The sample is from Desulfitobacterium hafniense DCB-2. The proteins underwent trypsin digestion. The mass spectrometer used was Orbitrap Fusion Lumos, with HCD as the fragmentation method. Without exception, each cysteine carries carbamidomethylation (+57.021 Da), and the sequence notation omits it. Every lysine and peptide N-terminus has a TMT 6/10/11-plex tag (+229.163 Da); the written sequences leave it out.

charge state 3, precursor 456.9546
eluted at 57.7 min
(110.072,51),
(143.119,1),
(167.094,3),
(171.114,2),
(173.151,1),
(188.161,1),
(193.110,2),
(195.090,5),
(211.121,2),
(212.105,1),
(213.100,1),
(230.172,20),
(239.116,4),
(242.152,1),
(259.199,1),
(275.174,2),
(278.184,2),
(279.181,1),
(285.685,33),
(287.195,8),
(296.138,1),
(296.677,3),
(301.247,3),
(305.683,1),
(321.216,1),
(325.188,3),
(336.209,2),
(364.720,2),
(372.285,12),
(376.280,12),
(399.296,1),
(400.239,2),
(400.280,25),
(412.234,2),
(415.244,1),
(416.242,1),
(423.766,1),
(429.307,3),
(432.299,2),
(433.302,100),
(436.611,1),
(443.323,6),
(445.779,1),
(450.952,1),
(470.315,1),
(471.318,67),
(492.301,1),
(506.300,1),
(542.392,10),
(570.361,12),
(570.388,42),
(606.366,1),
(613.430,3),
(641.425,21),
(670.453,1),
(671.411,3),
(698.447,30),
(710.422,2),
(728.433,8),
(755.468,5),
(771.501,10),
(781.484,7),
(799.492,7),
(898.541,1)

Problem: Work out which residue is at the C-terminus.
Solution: Lysine, symbol K.

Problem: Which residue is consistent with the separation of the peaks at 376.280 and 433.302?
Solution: The gap equals 57.022 and corresponds to glycine (G), which has a residue mass of 57.021.

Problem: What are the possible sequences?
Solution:
1) GIAVAGTHGK (99%)

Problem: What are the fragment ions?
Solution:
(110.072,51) [immonium H],
(143.119,1) [AV-CO internal],
(167.094,3) [HG-CO internal],
(171.114,2) [AV internal],
(173.151,1) [unassigned],
(188.161,1) [unassigned],
(193.110,2) [unassigned],
(195.090,5) [HG internal],
(211.121,2) [TH-CO internal],
(212.105,1) [unassigned],
(213.100,1) [unassigned],
(230.172,20) [cleaved tag],
(239.116,4) [TH internal],
(242.152,1) [AVA internal],
(259.199,1) [a1],
(275.174,2) [unassigned],
(278.184,2) [unassigned],
(279.181,1) [unassigned],
(285.685,33) [y3++],
(287.195,8) [b1],
(296.138,1) [GTH internal],
(296.677,3) [unassigned],
(301.247,3) [unassigned],
(305.683,1) [unassigned],
(321.216,1) [unassigned],
(325.188,3) [unassigned],
(336.209,2) [y4++],
(364.720,2) [y5++],
(372.285,12) [a2],
(376.280,12) [y1],
(399.296,1) [unassigned],
(400.239,2) [y6++],
(400.280,25) [b2],
(412.234,2) [unassigned],
(415.244,1) [unassigned],
(416.242,1) [unassigned],
(423.766,1) [unassigned],
(429.307,3) [unassigned],
(432.299,2) [unassigned],
(433.302,100) [y2],
(436.611,1) [unassigned],
(443.323,6) [a3],
(445.779,1) [unassigned],
(450.952,1) [prec-H2O+++],
(470.315,1) [unassigned],
(471.318,67) [b3],
(492.301,1) [unassigned],
(506.300,1) [unassigned],
(542.392,10) [a4],
(570.361,12) [y3],
(570.388,42) [b4],
(606.366,1) [unassigned],
(613.430,3) [a5],
(641.425,21) [b5],
(670.453,1) [a6],
(671.411,3) [y4],
(698.447,30) [b6],
(710.422,2) [y5-H2O],
(728.433,8) [y5],
(755.468,5) [unassigned],
(771.501,10) [a7],
(781.484,7) [b7-H2O],
(799.492,7) [b7],
(898.541,1) [y7]

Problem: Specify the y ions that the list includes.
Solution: y1, y2, y3, y4, y5, y6 and y7.